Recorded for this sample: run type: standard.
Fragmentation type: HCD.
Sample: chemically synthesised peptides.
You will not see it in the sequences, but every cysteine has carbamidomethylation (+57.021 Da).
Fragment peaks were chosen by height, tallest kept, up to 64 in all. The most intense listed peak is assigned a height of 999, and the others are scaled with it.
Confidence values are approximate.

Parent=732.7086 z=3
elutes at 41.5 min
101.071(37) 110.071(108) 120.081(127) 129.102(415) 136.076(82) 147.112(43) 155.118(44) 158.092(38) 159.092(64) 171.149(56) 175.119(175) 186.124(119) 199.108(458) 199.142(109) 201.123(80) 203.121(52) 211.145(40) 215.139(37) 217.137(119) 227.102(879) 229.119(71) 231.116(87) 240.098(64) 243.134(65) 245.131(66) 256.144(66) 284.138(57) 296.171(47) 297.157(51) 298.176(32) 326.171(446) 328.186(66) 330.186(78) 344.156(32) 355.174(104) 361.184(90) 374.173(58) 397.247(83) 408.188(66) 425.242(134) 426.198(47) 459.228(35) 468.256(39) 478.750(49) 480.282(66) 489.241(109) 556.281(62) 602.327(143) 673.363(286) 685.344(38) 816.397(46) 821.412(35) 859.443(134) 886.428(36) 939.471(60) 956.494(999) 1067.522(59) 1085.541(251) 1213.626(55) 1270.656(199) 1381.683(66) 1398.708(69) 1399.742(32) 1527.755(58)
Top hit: PEVVMLEQGKEPWALQGER, 0.99
Elemental formula: C97H154N26O30S | Calculated mass: 2195.1045 Da | Precursor error: -0.2 ppm | Share of listed intensity explained: 82% | Backbone bonds with an ion: 16 of 18 | Precursor neutral mass: 2195.104 Da
Matched peaks:
imm(Q) 101.071
y1-NH3 158.092
imm(W) 159.092
VV-CO internal 171.149
y1 175.119
GK internal 186.124
a2 199.108
VV internal 199.142
EV-CO internal 201.123
VM-CO internal 203.121
LE-CO internal 215.139
ML-CO internal 217.137
b2 227.102
EV internal 229.119
VM internal 231.116
LE internal 243.134
ML internal 245.131
PW-CO internal 256.144
PW internal 284.138
a3 298.176
b3 326.171
EVV internal 328.186
VVM internal 330.186
y3-NH3 344.156
PWA internal 355.174
y3 361.184
MLE internal 374.173
a4 397.247
b4 425.242
EVVM internal 459.228
y8++ 478.750
y4 489.241
b5 556.281
y5 602.327
y6 673.363
y7 859.443
y8-NH3 939.471
y8 956.494
y9-H2O 1067.522
y9 1085.541
y10 1213.626
y11 1270.656
y12-NH3 1381.683
y12 1398.708
y13 1527.755